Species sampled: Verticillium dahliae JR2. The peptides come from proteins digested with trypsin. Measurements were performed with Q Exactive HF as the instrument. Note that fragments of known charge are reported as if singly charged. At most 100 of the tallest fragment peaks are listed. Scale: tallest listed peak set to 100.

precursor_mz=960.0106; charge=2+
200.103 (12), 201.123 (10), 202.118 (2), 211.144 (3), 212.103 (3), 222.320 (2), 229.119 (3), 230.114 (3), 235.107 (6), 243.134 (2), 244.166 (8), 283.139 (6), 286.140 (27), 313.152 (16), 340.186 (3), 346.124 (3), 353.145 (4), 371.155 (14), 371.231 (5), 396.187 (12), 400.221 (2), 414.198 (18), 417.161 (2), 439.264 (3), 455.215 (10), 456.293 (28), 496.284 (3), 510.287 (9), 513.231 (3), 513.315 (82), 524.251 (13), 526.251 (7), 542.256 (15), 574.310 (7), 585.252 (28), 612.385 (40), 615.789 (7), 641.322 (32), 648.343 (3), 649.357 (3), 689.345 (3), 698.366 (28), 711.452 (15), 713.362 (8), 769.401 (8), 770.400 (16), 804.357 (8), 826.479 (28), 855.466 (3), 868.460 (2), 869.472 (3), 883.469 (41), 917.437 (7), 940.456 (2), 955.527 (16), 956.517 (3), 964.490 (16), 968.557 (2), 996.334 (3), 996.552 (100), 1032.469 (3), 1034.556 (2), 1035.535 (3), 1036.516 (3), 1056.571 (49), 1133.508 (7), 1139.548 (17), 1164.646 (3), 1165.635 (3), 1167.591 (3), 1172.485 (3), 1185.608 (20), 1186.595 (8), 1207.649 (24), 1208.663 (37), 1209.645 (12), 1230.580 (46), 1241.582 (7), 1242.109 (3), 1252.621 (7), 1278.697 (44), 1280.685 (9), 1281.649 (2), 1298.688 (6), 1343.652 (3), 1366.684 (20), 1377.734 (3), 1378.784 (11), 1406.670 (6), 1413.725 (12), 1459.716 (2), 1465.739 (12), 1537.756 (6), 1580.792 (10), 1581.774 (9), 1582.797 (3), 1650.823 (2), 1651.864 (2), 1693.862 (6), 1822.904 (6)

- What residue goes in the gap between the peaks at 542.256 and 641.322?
  The spacing of 99.066 matches valine (V), whose residue mass is 99.068.

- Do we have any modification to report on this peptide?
  The answer is yes: acetylation on the N-terminus.

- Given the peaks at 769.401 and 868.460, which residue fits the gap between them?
  Spacing 99.059 -> valine (V), residue mass 99.068.

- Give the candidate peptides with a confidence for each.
  [+42.0106]-AAQTQVAPELVAPELDPK
Estimated confidence: 0.99

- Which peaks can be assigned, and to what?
  244.166 = y2 | 313.152 = b3 | 396.187 = b4-H2O | 414.198 = b4 | 524.251 = b5-H2O | 542.256 = b5 | 641.322 = b6 | 698.366 = y6 | 769.401 = y7 | 868.460 = y8 | 1207.649 = y11 | 1278.697 = y12

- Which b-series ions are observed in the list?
  b3, b4, b5 and b6.